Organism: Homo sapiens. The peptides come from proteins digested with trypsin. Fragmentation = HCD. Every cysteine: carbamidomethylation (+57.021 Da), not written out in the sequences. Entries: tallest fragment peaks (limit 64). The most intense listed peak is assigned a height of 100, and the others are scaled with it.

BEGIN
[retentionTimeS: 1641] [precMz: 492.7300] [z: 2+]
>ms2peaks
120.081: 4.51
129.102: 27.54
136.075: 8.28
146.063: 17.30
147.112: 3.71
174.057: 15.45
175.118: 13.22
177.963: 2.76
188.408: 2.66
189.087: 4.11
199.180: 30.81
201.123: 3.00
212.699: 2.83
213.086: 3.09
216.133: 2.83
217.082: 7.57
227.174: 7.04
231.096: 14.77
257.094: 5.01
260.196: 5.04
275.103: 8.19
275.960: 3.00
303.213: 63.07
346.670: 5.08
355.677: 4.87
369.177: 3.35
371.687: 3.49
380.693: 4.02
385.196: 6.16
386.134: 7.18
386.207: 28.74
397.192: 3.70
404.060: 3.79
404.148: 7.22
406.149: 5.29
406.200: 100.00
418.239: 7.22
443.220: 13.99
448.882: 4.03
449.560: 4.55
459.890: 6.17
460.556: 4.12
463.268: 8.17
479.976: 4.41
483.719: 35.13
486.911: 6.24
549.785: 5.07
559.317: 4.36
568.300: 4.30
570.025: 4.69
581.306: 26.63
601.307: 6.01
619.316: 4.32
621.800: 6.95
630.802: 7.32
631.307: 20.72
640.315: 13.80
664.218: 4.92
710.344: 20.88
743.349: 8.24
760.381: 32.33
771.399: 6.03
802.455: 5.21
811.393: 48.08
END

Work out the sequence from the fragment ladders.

The precursor ion at m/z 492.7300 carries charge 2+, so its neutral mass is 983.445 Da.

y-ion series, C-terminus onward, starting at 19.018 (water plus a proton):
y1 175.118: +156.100 = R
y2 303.213: +128.095 = K
y3 418.239: +115.026 = D
y4 581.306: +163.067 = Y
y5 710.344: +129.038 = E
y6 811.393: +101.049 = T
Delta mass, final y ion to intact peptide (MH+): 173.06 = M with the terminal +42.01

Take a proton (1.007) as the start and read the b series from the N-terminus:
b1 174.057: +173.050 = M with the terminal +42.01
b2 275.103: +101.046 = T
b3 404.148: +129.045 = E

The sequence assigned to this spectrum is [+42.0106]-MTEYDKR, and its computed mass is 983.438 Da.

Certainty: very likely, 90%
Assigned peaks: 136.075 is immonium Y, 146.063 is a1, 174.057 is b1, 175.118 is y1, 213.086 is int(TE-18), 231.096 is int(TE), 257.094 is b2-18, 275.103 is b2, 303.213 is y2, 346.670 is y5-18(2+), 355.677 is y5(2+), 386.134 is b3-18, 397.192 is y6-18(2+), 404.148 is b3, 406.200 is y6(2+), 418.239 is y3, 483.719 is prec-18(2+), 581.306 is y4, 710.344 is y5, 811.393 is y6